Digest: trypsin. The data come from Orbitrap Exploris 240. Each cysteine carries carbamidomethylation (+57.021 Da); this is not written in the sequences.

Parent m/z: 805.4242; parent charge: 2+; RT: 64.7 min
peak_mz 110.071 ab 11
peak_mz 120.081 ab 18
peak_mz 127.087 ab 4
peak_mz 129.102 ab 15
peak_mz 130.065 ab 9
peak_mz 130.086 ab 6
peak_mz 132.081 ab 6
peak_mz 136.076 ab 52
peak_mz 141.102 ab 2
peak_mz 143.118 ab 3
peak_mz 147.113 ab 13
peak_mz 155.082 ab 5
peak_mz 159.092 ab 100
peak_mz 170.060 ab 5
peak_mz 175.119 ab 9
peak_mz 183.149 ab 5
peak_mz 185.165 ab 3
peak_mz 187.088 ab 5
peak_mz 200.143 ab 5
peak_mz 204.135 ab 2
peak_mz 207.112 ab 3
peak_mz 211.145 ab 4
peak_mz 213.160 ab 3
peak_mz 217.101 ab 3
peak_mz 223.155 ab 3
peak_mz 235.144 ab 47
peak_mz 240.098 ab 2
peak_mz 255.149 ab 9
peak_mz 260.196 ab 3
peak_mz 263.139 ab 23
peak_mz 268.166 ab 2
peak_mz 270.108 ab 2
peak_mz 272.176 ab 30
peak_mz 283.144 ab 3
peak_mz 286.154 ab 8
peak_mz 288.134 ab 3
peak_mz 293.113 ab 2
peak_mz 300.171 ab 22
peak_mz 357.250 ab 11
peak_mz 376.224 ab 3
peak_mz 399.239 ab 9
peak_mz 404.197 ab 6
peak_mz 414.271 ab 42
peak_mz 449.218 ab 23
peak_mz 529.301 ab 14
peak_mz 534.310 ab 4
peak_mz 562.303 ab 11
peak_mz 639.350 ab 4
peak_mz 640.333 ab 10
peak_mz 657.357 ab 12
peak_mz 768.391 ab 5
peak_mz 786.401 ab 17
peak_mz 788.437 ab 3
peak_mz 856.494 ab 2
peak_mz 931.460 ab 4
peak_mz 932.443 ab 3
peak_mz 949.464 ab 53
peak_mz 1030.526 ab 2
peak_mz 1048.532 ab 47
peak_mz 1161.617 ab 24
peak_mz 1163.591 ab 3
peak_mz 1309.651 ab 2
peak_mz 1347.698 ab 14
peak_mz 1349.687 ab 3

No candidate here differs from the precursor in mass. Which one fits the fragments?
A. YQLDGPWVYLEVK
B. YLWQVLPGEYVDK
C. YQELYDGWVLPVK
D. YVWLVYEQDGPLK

Which one? D, YVWLVYEQDGPLK.

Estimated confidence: probable
Peak annotations: imm(W) at 159.092 | y8 at 949.464 | imm(Y) at 136.076 | y9 at 1048.532 | a2 at 235.144 | y4 at 414.271 | int. WL-CO at 272.176 | y10 at 1161.617 | b3 at 449.218 | b2 at 263.139 | int. WL at 300.171 | y7 at 786.401 | y1-H2O at 129.102 | y5 at 529.301 | y11 at 1347.698 | y1 at 147.113 | y6 at 657.357 | y3 at 357.250 | b4 at 562.303 | y6-NH3 at 640.333 | int. VWL at 399.239 | int. VW at 286.154 | y1-NH3 at 130.086 | y7-H2O at 768.391 | int. GP at 155.082 | int. PL-CO at 183.149 | y6-H2O at 639.350 | int. GP-CO at 127.087 | y8-H2O at 931.460 | a4 at 534.310 | int. PL at 211.145 | int. LV-CO at 185.165 | y8-NH3 at 932.443 | int. LV at 213.160 | int. LVY at 376.224 | y2 at 260.196 | int. YE at 293.113 | int. DGP at 270.108 | y9-H2O at 1030.526 | int. GPL at 268.166